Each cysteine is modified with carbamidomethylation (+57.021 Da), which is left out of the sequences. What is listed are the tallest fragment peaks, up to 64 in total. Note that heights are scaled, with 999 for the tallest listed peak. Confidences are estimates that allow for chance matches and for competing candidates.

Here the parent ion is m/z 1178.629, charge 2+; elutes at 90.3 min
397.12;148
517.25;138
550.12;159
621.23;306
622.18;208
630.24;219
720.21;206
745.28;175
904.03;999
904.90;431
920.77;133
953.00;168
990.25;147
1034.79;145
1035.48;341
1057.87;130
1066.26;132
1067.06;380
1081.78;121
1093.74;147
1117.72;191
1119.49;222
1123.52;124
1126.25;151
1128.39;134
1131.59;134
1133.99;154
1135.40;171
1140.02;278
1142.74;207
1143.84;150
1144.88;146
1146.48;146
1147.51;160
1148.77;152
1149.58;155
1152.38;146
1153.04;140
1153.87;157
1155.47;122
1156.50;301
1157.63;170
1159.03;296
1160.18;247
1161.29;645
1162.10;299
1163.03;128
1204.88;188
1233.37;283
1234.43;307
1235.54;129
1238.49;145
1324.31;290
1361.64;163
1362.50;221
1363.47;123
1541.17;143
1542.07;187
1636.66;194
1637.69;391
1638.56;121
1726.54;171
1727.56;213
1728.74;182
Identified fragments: y5 (517.25) | y6 (630.24) | y7 (745.28) | y11 (1233.37) | y12 (1361.64) | y14 (1636.66) | y16++ (904.03) | y19++ (1067.06) | b5 (550.12) | b6 (621.23) | b7 (720.21) | b10 (1123.52) | b11 (1238.49) | b15 (1726.54) | b15 13C (1727.56)
Hits:
1) (-17.03)-QIPIDAVFQKDEMIDIIGVTK: high
Molecular formula: C107H174N24O33S | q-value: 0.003

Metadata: The sample was digested using trypsin. Which fragmentation method? CID. Fragment masses are of low resolution, good to about 0.5 m/z.